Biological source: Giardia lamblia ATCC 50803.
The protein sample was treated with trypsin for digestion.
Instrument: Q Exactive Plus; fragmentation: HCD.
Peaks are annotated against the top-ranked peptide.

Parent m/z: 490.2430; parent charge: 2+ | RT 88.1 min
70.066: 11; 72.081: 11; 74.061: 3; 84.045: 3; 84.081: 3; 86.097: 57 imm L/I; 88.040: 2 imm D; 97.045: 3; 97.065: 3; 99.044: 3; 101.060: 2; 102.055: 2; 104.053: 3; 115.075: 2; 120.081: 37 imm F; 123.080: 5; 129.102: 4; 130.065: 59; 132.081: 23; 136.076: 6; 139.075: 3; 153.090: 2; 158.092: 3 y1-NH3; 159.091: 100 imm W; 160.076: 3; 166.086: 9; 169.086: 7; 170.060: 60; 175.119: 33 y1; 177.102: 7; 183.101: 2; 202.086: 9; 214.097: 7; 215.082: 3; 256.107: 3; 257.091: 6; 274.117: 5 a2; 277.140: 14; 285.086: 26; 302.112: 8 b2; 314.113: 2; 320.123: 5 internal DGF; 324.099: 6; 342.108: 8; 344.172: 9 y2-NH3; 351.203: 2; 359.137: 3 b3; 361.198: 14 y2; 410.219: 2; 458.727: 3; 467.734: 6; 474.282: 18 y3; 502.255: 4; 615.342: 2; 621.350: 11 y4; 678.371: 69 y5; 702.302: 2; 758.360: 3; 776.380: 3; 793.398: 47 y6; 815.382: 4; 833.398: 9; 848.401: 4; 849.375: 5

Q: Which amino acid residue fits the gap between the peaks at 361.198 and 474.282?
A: The residue matching the gap of 113.084 is leucine or isoleucine (L/I), residue mass 113.084.

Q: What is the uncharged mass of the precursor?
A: Take the m/z, subtract 1.00728, multiply what remains by 2, and you get 978.471 Da.

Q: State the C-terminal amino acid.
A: The residue is arginine (R).

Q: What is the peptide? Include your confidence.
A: WDGFLWR
Reliability: almost certain, 99%

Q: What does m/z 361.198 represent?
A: The identity of the m/z 361.198 peak is y2: the last 2 residues (WR), charge 1+.